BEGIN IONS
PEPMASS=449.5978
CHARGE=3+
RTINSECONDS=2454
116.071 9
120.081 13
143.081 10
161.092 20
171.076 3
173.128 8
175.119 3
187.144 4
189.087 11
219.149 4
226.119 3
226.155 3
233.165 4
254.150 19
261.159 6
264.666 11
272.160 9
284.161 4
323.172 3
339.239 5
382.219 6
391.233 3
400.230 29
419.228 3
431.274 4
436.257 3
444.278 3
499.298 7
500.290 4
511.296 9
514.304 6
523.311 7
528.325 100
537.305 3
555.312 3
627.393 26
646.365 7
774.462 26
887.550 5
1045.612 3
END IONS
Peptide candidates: {"TSLGTLFVPQRK": "confident, 99%"}
Elemental formula: C61H103N17O17; Monoisotopic mass: 1345.7718 Da; Explained intensity: 74%; Backbone bonds with an ion: 7 of 11; Source protein: Transcription factor E2F8 (E2F8, A0AVK6); Residues: 847-858; Organism: Homo sapiens; Order not fixed by the main ion series: T1-S2, G4-T5, Q10-K12
Peaks accounted for:
120.081: F immonium
161.092: a(2)
171.076: b(2)-H2O
189.087: b(2)
226.119: int(PQ)
233.165: int(LF-CO)
254.150: int(LGT-H2O)
261.159: int(LF)
264.666: y(4)++
272.160: int(LGT)
284.161: b(3)-H2O
382.219: int(PQR)
419.228: int(GTLF)
431.274: y(3)
444.278: y(7)++
511.296: y(4)-NH3
514.304: y(9)-H2O++
523.311: y(9)++
528.325: y(4)
555.312: b(6)-H2O
627.393: y(5)
774.462: y(6)
887.550: y(7)
1045.612: y(9)

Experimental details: The sample material stems from Homo sapiens. The proteins had been digested by trypsin. Fragmented using HCD.